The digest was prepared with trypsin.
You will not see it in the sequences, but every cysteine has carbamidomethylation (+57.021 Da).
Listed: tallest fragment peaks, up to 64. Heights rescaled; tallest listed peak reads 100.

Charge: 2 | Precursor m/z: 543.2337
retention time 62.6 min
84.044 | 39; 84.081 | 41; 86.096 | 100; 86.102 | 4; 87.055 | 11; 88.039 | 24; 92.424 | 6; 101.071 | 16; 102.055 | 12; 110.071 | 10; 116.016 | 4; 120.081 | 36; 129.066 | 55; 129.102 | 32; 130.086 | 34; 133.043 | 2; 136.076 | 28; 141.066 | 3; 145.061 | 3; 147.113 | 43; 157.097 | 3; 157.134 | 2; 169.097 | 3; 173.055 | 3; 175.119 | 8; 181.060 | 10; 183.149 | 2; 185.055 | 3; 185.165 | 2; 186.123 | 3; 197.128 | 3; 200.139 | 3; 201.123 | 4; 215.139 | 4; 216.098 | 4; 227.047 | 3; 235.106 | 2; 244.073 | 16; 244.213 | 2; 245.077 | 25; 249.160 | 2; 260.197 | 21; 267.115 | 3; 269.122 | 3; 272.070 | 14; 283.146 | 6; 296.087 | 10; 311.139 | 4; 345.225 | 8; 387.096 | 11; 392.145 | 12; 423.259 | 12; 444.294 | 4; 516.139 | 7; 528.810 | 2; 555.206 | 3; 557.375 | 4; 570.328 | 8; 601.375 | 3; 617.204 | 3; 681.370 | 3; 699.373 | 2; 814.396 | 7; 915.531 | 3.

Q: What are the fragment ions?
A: 147.11 = y1 | 260.20 = y2 | 423.26 = y3 | 570.33 = y4 | 699.37 = y5 | 814.40 = y6 | 272.07 = b2 | 387.10 = b3 | 516.14 = b4 | 129.10 = y1-H2O | 130.09 = y1-NH3 | 84.04 = a1 | 244.07 = a2 | 245.08 = internal DE | 283.15 = internal FY-CO | 311.14 = internal FY | 392.15 = internal DEF | 555.21 = internal DEFY | 84.08 = imm(K-NH3) | 86.10 = imm(L/I) | 88.04 = imm(D) | 101.07 = imm(Q) | 102.06 = imm(E) | 120.08 = imm(F) | 133.04 = imm(C(cam)) | 136.08 = imm(Y)

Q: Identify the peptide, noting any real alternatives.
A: [-17.0265]-QCDEFYIK [99%]